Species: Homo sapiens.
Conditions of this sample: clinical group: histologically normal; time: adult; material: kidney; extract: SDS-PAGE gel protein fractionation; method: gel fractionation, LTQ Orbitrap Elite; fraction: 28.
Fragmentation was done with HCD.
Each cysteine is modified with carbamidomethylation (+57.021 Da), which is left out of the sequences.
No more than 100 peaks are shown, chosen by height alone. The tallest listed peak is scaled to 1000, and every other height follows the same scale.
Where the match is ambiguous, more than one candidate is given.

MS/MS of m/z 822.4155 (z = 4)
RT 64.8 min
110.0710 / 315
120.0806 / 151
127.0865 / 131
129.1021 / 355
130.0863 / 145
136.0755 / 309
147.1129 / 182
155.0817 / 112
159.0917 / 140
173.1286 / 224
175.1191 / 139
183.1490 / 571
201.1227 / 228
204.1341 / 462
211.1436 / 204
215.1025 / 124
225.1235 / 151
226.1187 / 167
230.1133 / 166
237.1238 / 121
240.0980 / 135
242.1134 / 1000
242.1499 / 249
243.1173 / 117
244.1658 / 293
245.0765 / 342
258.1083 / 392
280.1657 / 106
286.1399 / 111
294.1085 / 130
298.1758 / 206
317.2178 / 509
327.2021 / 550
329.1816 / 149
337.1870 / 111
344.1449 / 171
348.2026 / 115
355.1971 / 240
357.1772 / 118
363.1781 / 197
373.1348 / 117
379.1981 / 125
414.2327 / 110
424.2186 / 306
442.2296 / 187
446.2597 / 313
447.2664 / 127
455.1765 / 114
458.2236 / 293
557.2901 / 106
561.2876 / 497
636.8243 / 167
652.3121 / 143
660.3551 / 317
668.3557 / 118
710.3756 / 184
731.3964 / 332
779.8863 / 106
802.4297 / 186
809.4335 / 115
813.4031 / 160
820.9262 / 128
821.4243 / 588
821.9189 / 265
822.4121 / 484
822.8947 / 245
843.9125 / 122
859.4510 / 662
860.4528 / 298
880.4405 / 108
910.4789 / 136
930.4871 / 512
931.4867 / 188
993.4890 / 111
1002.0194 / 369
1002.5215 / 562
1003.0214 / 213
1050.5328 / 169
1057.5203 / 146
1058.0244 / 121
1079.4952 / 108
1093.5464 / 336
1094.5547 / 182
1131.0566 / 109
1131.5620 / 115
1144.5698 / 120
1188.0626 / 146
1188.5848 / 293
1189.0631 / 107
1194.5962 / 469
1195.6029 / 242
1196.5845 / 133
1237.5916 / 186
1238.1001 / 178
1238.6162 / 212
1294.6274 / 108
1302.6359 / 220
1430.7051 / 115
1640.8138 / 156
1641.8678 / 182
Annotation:
110.0710  imm(H)
127.0865  int. GP-CO
129.1021  y1-H2O
130.0863  y1-NH3
136.0755  imm(Y)
147.1129  y1
155.0817  int. GP
173.1286  int. LS-CO
183.1490  int. PL-CO
201.1227  int. LS
204.1341  y2
211.1436  int. PL
215.1025  int. VD
226.1187  int. QP
230.1133  int. QE-CO
240.0980  int. QE-H2O
242.1134  b3
242.1499  int. LQ
243.1173  b3 13C
245.0765  int. DE
258.1083  int. QE
280.1657  int. PLS-H2O
286.1399  int. AVD
298.1758  int. PLS
317.2178  y3
327.2021  a4
329.1816  int. SLQ
337.1870  b4-H2O
344.1449  int. EVD
348.2026  int. HPL
355.1971  b4
357.1772  int. QEV
363.1781  int. PQH
373.1348  int. DEQ
414.2327  a5
424.2186  b5-H2O
442.2296  b5
446.2597  y4
447.2664  y4 13C
458.2236  int. SLQE
561.2876  y5
660.3551  y6
668.3557  int. PLSLQE
710.3756  int. PQHPLH
731.3964  y7
802.4297  y8
859.4510  y9
860.4528  y9 13C
930.4871  y10
931.4867  y10 13C
1002.0194  y19++
1002.5215  y19++ 13C
1003.0214  y19++ 13C2
1093.5464  y11
1094.5547  y11 13C
1194.5962  y12
1195.6029  y12 13C
Peptide: SGPLSLQEVDEQPQHPLHVTYAGAAVDELGK with an M+1 precursor, 0.85 or none of these, 0.15
PTMs: none; Calculated monoisotopic mass: 3284.6313 Da; Matched intensity: 68%; Order taken from the database: S1-P3, L6-Q12, P13-V19